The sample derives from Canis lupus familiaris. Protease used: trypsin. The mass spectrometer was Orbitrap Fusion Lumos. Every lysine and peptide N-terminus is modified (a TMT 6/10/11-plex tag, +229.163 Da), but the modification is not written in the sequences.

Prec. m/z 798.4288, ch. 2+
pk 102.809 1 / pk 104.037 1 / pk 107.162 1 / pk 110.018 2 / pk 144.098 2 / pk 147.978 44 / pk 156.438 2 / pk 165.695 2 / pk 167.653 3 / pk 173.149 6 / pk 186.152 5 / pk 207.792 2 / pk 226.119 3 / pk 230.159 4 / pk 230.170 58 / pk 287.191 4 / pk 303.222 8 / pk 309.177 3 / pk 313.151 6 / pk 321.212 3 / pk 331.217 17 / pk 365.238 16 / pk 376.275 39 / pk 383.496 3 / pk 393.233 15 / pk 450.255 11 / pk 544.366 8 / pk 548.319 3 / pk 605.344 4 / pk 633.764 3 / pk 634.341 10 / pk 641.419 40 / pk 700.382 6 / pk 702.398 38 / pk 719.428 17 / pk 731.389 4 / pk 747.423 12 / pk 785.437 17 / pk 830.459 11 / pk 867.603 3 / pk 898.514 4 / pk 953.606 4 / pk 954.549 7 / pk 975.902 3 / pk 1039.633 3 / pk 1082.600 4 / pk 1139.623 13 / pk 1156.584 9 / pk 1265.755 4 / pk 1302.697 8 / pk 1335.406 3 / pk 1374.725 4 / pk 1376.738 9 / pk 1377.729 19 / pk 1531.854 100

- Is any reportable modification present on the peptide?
  Yes. To report: oxidation on M6.

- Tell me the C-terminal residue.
  K, that is, lysine.

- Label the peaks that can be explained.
  230.170 → tag ion
365.238 → a1
376.275 → y1
393.233 → b1
450.255 → b2
548.319 → y3
605.344 → y4
634.341 → b4
702.398 → y5
719.428 → a5
747.423 → b5
785.437 → y6-CH4SO
830.459 → b6-CH4SO
898.514 → y7-CH4SO
1082.600 → y9-CH4SO
1139.623 → y10-CH4SO
1156.584 → b10-CH4SO

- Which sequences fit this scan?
  YGPSLM(ox)PGGDK
Posterior probability: 0.99

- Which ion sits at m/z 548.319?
  The ion observed at m/z 548.319 is y3. It represents the last 3 residues (GDK), charge 1+.